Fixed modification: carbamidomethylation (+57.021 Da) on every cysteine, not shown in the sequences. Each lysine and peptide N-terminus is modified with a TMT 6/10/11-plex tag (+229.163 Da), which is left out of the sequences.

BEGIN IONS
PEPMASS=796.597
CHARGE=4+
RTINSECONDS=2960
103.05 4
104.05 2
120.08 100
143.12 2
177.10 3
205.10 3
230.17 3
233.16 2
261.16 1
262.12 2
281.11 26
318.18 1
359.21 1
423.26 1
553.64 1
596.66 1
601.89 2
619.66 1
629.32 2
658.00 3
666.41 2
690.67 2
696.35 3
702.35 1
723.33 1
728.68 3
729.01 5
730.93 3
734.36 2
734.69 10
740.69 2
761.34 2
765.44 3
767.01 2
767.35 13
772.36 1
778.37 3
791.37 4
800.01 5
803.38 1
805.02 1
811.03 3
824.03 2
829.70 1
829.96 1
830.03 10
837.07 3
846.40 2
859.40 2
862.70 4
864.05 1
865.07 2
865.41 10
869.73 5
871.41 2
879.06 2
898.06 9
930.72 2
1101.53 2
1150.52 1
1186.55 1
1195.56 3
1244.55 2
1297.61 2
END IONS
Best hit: EEKKEES(+79.97)EES(+79.97)DDDMGFGLFD
Match probability: 99%
Not ruled out: none
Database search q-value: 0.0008
Precursor neutral mass: 3182.359 Da
Assignments:
104.05: Imm-M
120.08: Imm-F
177.10: int. GF-CO
205.10: int. GF
230.17: cleaved tag
233.16: int. LF-CO
261.16: int. LF
262.12: int. GFG
281.11: y2
318.18: int. FGL
359.21: b1
423.26: b3++
601.89: b4++
629.32: b9+++
666.41: b5++
730.93: b6++
765.44: b7-H3PO4++
800.01: b13+++
829.96: b8-H3PO4++
862.70: b15+++
930.72: b17+++
1150.52: b13-H3PO4++
1244.55: b15-H3PO4++

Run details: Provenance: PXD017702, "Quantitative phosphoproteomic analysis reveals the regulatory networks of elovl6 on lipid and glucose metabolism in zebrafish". Source species: Danio rerio. Conditions of this sample: material: liver; extract: IMAC phosphopeptide enrichment; tmt mix: wild type and elovl6 knockout livers. Enzyme used for proteolysis: trypsin. Which instrument and fragmentation? Q Exactive Plus and HCD.